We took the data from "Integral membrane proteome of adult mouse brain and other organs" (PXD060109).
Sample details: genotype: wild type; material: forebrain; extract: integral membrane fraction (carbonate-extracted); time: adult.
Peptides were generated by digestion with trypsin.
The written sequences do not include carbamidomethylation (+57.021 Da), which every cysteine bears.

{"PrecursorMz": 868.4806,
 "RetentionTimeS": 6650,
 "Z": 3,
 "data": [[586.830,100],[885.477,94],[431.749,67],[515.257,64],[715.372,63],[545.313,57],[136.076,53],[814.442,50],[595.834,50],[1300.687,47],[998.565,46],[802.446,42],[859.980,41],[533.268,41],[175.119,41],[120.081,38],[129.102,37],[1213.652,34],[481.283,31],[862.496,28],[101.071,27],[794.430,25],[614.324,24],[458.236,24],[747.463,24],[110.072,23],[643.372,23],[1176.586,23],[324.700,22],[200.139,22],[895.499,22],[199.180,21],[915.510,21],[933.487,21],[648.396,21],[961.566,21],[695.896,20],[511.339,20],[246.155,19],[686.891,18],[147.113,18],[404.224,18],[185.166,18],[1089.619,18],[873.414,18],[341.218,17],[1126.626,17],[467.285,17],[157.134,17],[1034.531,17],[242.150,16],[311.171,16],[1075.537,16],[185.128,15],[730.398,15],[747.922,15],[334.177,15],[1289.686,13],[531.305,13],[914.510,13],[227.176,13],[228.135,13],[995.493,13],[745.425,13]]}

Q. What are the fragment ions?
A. y1 at 175.119, y4 at 458.236, y5 at 515.257, y6 at 614.324, y7 at 715.372, y8 at 814.442, y9 at 885.477, y10 at 998.565, y11 at 1126.626, y12 at 1213.652, y13 at 1300.687, b5 at 511.339, b6 at 648.396, b6²⁺ at 324.700, b7 at 747.463, b8 at 862.496, b8²⁺ at 431.749, b9 at 961.566, b9²⁺ at 481.283, b10 at 1089.619, b10²⁺ at 545.313, b11²⁺ at 595.834, b13²⁺ at 695.896, b16²⁺ at 859.980, b17²⁺ at 895.499, b11-H2O²⁺ at 586.830, b12-H2O²⁺ at 643.372, b13-H2O²⁺ at 686.891, b14-H2O²⁺ at 730.398, b15-H2O²⁺ at 794.430, internal-LA-CO at 157.134, internal-LA at 185.128, internal-VQ-CO at 200.139, internal-VQ at 228.135, internal-QL at 242.150, internal-VGPG at 311.171, Q immonium at 101.071, H immonium at 110.072

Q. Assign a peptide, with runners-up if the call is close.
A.
1. RAVLAHVDVQTLSSQLAVTVGPGER | 0.99

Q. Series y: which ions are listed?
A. y1, y4, y5, y6, y7, y8, y9, y10, y11, y12 and y13.

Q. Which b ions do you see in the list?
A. b5, b6, b7, b8, b9, b10, b11, b13, b16 and b17.